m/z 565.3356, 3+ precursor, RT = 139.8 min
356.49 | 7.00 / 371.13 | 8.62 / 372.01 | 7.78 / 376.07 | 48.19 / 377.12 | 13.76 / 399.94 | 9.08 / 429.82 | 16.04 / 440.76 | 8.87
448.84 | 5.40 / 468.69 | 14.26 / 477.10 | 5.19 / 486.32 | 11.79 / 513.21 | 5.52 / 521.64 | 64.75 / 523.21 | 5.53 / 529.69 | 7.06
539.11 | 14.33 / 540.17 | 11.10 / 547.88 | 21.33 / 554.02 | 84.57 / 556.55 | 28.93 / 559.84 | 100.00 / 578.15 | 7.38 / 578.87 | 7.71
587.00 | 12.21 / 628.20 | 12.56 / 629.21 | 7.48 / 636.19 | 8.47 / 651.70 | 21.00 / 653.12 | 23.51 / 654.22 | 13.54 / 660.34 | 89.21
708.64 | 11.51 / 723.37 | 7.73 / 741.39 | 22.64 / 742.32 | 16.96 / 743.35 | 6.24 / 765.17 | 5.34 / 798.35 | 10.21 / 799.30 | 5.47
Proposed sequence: (tmt)-LTALLGNENYK(tmt) (confidence 99%)
Modified residues: a TMT 6/10/11-plex tag on the N-terminus and a TMT 6/10/11-plex tag on K11 | Calculated monoisotopic mass: 1692.9816 Da | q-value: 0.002 | Source protein: Kinesin-associated protein 3 (Kifap3, P70188) | Position in protein: 390-400 | Protein's organism: Mus musculus | Residues the ladder does not order: L1-L4, N7-E8
What each peak is:
b(5) 2+ 371.13
y(1) 376.07
y(1) M+1 377.12
y(5) 2+ 448.84
y(6) 2+ 477.10
b(8) 2+ 521.64
y(2) 539.11
b(9) 2+ 578.15
b(4) 628.20
y(3)-NH3 636.19
y(3) 653.12
b(10) 2+ 660.34
b(5)-H2O 723.37
b(5) 741.39
y(4)-NH3 765.17
b(6) 798.35
b(6) M+1 799.30

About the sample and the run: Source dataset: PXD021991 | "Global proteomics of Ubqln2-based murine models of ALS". Organisms in this study: Homo sapiens and Mus musculus. Digestion of the proteins employed trypsin. For these spectra the fragmentation method was CID. Fragment masses are of low resolution, good to about 0.5 m/z.